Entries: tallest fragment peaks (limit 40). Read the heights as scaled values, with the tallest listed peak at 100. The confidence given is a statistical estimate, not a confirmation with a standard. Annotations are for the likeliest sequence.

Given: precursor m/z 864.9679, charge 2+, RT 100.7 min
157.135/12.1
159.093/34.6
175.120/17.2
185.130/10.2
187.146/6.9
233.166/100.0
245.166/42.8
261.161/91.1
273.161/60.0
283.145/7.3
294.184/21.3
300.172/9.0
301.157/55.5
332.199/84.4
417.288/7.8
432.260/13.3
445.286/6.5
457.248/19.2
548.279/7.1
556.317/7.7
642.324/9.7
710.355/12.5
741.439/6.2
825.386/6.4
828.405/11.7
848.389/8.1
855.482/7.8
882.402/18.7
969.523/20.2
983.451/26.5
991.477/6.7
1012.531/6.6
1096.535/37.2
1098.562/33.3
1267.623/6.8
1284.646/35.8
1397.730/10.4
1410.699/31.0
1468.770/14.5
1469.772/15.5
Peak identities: y2 +FK at 294.184, y3 +Y at 457.248, y4 +V at 556.317, y5 +K(cam) at 741.439, y6 +N at 855.482, y7 +N at 969.523, y8 +E at 1098.562, y9 +W at 1284.646, y10 +L at 1397.730, y11 +A at 1468.770, b2 +FI at 261.161, b3 +A at 332.199, b4 +L at 445.286, y9-NH3 at 1267.623, a2 at 233.166, a4 at 417.288, int IA-CO at 157.135, int IA at 185.130, int LW at 300.172, imm W at 159.093, y11 iso1 at 1469.772
Best hit: FIALWENNK(cam)VYFK
P(correct): 0.90
Lower-ranked matches: none
Monoisotopic mass: 1727.9035 Da
Precursor mass error: +10.2 ppm
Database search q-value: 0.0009
Neutral mass: 1727.921 Da
Stretches of unproven order: F1-I2, F12-K13

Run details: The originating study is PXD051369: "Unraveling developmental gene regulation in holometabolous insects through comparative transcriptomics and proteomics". Species: Bombyx mori. Digestion: trypsin. The spectra come from Orbitrap Exploris 480, and fragmentation was by HCD.